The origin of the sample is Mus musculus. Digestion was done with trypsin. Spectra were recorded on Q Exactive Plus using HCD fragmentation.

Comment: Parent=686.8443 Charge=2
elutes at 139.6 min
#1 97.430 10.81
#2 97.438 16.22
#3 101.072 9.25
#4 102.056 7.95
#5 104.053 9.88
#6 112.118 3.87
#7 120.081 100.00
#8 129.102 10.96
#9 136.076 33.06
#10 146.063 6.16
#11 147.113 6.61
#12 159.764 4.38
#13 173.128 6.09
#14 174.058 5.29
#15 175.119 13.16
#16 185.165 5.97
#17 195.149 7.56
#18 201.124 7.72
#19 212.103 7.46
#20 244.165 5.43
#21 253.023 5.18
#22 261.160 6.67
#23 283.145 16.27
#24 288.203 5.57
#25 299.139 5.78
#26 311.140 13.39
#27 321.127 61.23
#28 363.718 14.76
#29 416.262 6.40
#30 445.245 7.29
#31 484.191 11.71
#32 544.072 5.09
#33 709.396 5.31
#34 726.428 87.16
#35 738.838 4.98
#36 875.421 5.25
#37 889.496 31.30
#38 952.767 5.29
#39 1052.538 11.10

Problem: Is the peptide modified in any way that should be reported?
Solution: Yes. What should be reported: acetylation on the N-terminus.

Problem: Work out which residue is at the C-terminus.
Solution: R, arginine.

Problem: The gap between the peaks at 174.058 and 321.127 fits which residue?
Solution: The residue matching the gap of 147.069 is phenylalanine (F), residue mass 147.068.

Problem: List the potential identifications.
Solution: {"(+42.01)-MFYYPNVLQR": "99%"}

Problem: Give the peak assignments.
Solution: {"101.07": "Q immonium", "104.05": "M immonium", "120.08": "F immonium", "136.08": "Y immonium", "146.06": "a1", "174.06": "b1", "175.12": "y1", "212.10": "int(PN)", "283.15": "int(FY-CO)", "311.14": "int(FY)", "321.13": "b2", "363.72": "y6^2", "416.26": "y3", "445.25": "y7^2", "484.19": "b3", "709.40": "y6-NH3", "726.43": "y6", "889.50": "y7"}

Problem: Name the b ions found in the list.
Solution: b1, b2 and b3.